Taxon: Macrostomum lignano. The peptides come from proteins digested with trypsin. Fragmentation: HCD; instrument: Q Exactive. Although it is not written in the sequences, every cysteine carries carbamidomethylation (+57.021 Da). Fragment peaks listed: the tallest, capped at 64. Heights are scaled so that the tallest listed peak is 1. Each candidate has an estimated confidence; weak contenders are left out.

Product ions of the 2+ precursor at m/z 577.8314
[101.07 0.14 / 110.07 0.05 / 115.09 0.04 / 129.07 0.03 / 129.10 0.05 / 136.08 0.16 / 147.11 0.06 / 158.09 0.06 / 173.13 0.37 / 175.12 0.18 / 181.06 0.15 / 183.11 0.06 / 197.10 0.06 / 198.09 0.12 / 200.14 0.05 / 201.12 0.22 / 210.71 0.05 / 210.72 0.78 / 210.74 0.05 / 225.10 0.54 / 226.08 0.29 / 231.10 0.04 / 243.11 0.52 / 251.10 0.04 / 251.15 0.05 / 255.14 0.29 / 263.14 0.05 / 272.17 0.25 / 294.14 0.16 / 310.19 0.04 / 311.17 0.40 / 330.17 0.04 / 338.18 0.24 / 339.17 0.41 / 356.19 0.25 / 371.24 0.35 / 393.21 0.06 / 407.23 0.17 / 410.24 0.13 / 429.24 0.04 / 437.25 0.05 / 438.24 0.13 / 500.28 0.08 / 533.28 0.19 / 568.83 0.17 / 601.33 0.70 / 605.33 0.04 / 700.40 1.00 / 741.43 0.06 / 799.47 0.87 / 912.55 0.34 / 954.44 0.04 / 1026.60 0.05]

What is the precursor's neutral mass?
The calculation (m/z − 1.00728) × 2 returns 1153.648 Da.

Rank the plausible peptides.
QNIVVTEVPR
ID confidence: very high, 99%

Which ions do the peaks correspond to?
* 101.07 = a1+
* 158.09 = y1-NH3+
* 173.13 = int(VT-CO)
* 175.12 = y1+
* 183.11 = int(VT-H2O)
* 201.12 = int(VT)
* 225.10 = b2-H2O+
* 226.08 = b2-NH3+
* 231.10 = int(TE)
* 243.11 = b2+
* 255.14 = y2-NH3+
* 272.17 = y2+
* 330.17 = int(VTE)
* 338.18 = b3-H2O+
* 339.17 = b3-NH3+
* 356.19 = b3+
* 371.24 = y3+
* 429.24 = int(VVTE)
* 437.25 = b4-H2O+
* 438.24 = b4-NH3+
* 500.28 = y4+
* 568.83 = precursor-H2O++
* 601.33 = y5+
* 700.40 = y6+
* 799.47 = y7+
* 912.55 = y8+
* 1026.60 = y9+

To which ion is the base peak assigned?
The ion at m/z 700.40 is y6+, corresponding to the last 6 residues (VTEVPR), charge 1+.

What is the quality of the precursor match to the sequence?
That is an error of +2.4 ppm, since the calculated m/z is 577.8300.

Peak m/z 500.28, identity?
The ion at m/z 500.28 is y4+, corresponding to the last 4 residues (EVPR), charge 1+.

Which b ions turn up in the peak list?
b2 and b3.